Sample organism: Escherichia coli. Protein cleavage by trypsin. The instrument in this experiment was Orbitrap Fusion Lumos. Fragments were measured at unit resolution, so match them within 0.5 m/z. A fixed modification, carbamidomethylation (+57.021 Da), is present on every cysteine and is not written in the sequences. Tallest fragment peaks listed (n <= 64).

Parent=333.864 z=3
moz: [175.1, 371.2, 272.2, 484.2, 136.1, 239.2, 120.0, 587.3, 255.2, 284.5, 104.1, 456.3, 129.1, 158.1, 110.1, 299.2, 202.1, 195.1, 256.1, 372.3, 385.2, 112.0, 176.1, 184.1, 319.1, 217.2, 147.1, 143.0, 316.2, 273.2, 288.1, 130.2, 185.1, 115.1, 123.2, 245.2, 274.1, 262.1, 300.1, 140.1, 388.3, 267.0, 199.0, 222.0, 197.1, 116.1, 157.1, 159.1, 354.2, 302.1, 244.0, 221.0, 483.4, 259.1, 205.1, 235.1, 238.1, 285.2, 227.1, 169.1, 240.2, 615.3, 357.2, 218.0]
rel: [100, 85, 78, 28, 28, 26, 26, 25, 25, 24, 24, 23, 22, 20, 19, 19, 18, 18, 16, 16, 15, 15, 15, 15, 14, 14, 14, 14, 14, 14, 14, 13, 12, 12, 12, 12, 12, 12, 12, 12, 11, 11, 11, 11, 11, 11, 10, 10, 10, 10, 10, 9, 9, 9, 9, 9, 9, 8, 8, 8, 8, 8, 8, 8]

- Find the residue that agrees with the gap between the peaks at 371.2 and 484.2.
  Between the peaks lies a gap of 113.0, matching leucine or isoleucine (L/I), for which the residue mass is 113.1.

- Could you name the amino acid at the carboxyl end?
  Arginine, written R.

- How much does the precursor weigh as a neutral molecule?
  Take the m/z, subtract 1.00728, multiply what remains by 3, and you get 998.570 Da.

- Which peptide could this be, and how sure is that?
  #1 VRDIMIPR [secure]

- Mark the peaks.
  175.1 → y1
272.2 → y2
385.2 → y3
371.2 → b3
484.2 → b4
615.3 → b5
157.1 → y1-H2O
158.1 → y1-NH3
255.2 → y2-NH3
238.1 → b2-H2O
239.2 → b2-NH3
354.2 → b3-NH3
104.1 → Imm-M
372.3 → b3 isotope

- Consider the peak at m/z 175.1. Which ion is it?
  mz=175.1; ion=y1; description=the last residue (R), charge 1+